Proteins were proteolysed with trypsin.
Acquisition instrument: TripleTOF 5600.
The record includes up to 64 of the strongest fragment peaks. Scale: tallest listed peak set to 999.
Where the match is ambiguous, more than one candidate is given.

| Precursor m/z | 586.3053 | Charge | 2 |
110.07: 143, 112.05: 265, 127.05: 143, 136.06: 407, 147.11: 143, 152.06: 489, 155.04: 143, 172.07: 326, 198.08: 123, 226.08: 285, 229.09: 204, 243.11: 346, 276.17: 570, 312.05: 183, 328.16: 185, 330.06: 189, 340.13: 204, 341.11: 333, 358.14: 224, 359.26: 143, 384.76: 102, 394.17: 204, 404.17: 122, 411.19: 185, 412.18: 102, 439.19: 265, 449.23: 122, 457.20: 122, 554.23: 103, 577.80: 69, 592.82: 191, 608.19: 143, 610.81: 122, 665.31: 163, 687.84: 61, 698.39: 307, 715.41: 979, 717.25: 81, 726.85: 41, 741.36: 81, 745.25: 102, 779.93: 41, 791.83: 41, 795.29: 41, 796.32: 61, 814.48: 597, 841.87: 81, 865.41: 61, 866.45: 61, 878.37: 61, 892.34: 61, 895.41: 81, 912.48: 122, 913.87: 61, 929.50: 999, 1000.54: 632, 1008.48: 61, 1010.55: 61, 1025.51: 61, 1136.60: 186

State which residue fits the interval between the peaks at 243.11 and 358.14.
The spacing of 115.03 matches aspartate (D), whose residue mass is 115.03.

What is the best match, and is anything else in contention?
GNADVQNNVLK (very high, 99%)

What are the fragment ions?
147.11 = y(1); 155.04 = b(2)-NH3; 172.07 = b(2); 226.08 = b(3)-NH3; 229.09 = int(NN); 243.11 = b(3); 328.16 = int(NNV); 340.13 = b(4)-H2O; 341.11 = b(4)-NH3; 358.14 = b(4); 359.26 = y(3); 439.19 = b(5)-H2O; 457.20 = b(5); 577.80 = p-NH3(2+); 698.39 = y(6)-NH3; 715.41 = y(6); 796.32 = b(8)-NH3; 814.48 = y(7); 895.41 = b(9)-NH3; 912.48 = y(8)-NH3; 929.50 = y(8); 1000.54 = y(9); 1008.48 = b(10)-NH3; 1025.51 = b(10)

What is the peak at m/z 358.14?
Assignment for m/z 358.14: b(4), i.e. the first 4 residues (GNAD), charge 1+.

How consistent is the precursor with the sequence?
The calculated value is m/z 586.3069, and the resulting error is -2.8 ppm.

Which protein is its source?
Glycine dehydrogenase (decarboxylating) 1, mitochondrial (GLDP1, Q94B78), residues 959 to 969 (other genes whose proteins hold it: 2).

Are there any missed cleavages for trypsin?
Missed sites: 0.